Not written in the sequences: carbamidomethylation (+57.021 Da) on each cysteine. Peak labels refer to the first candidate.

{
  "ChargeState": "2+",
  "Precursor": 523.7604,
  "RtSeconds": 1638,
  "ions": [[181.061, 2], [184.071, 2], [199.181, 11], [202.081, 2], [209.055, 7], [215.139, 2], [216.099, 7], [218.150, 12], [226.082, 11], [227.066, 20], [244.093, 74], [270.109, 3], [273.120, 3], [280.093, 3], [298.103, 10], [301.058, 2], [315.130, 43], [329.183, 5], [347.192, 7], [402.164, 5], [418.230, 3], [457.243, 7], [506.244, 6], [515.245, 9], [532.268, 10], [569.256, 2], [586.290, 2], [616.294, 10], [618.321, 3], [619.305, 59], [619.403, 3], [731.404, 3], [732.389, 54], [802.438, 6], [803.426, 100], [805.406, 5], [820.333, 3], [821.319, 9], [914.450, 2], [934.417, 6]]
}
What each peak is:
218.150  y2 +AK
347.192  y3 +Q[+0.9840]
418.230  y4 +A
532.268  y5 +N
619.305  y6 +S
732.389  y7 +L
803.426  y8 +A
244.093  b2 +DQ
315.130  b3 +A
515.245  b5 +LS
329.183  y3-H2O
914.450  y9-NH3
457.243  y9-H2O++
226.082  b2-H2O
227.066  b2-NH3
298.103  b3-NH3
216.099  a2
184.071  int(SN-H2O)
202.081  int(SN)
273.120  int(SNA)
402.164  int(SNAQ[+0.9840])
Sequence: DQALSNAQ[+0.9840]AK
Match probability: 0.99
Mods: deamidation on Q8 | Calculated monoisotopic mass: 1045.5040 Da | Share of listed intensity explained: 84% | Cleavages seen: 7 of 9 | Source protein: Angiomotin (AMOT, Q4VCS5) | Residues: 576-585 | Species: Homo sapiens | Measured neutral mass: 1045.506 Da

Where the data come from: The analysed material came from Homo sapiens. Sample details: run type: fraction series; material: cell lysate tryptic digest; method: 2D SCX-RP UHPLC-MS/MS, short gradients; fraction: SCX 5 mM salt step. Proteins were subjected to digestion with trypsin. Fragment ions were generated by HCD.